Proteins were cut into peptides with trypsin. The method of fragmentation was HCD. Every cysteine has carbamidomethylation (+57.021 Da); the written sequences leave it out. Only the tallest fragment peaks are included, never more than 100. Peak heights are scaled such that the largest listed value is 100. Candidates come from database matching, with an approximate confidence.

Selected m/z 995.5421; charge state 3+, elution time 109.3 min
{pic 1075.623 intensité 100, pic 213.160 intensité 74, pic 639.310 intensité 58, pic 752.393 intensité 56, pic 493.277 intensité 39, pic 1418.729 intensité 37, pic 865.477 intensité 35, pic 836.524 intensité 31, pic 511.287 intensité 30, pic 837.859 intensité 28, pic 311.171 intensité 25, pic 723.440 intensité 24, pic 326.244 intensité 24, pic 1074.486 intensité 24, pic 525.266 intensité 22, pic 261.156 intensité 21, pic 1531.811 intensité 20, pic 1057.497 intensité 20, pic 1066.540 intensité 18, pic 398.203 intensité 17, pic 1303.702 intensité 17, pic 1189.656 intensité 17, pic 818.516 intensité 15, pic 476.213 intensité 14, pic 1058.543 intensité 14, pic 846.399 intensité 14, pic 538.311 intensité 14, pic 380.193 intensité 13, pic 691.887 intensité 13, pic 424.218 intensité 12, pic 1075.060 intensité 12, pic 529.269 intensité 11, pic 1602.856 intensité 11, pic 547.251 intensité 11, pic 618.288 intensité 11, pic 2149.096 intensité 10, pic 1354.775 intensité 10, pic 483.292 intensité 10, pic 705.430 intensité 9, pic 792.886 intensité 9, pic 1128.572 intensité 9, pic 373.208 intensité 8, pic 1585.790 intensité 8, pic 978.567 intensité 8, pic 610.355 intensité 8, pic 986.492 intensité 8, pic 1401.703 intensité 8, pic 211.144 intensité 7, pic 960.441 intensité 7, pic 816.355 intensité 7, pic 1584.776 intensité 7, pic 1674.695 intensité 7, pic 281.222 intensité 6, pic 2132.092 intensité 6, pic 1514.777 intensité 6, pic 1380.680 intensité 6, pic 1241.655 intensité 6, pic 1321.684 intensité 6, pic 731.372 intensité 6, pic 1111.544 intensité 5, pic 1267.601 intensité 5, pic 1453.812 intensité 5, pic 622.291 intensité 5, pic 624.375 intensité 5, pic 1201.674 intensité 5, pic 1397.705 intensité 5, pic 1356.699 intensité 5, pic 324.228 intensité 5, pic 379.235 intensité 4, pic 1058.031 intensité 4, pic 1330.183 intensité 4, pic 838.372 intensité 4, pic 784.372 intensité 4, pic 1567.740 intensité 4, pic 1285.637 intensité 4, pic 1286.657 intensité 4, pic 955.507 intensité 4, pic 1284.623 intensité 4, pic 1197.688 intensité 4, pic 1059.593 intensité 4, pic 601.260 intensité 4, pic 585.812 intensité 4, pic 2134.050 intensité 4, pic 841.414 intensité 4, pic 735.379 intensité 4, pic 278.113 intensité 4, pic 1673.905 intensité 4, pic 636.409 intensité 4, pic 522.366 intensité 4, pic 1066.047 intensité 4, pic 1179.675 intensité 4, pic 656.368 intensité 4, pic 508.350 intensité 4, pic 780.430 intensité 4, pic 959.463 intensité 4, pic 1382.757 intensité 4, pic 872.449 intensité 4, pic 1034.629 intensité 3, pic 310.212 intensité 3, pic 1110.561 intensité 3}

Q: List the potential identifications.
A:
- VLIPVNSIPTYNAALDNNPLLLNTYNK - confident

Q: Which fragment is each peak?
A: IP internal 211.144; b2 213.160; y2 261.156; YN internal 278.113; IPV internal 310.212; PVN internal 311.171; LIP internal 324.228; b3 326.244; PVNS internal 398.203; y3 424.218; PTYN internal 476.213; PVNSI internal 511.287; b5 522.366; y4 525.266; y9 2+ 538.311; PTYNA internal 547.251; PTYNAA internal 618.288; b6 636.409; y5 639.310; b7-H2O 705.430; b7 723.440; y6 752.393; b8-H2O 818.516; b8 836.524; y7 865.477; y8 978.567; b10 1034.629; y19-H2O 2+ 1066.047; y19-NH3 2+ 1066.540; y19 2+ 1075.060; y9 1075.623; b11-H2O 1179.675; y10 1189.656; b11 1197.688; y11 1303.702; y24-NH3 2+ 1321.684; y24 2+ 1330.183; a13 1354.775; b13 1382.757; y12-NH3 1401.703; y12 1418.729; b14 1453.812; y13-NH3 1514.777; y13 1531.811; y14 1602.856; y19 2149.096

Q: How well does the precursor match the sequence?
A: Against the calculated m/z of 995.5412, the error is +0.9 ppm.

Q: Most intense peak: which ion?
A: The ion observed at m/z 1075.623 is y9. It represents the last 9 residues (PLLLNTYNK), charge 1+.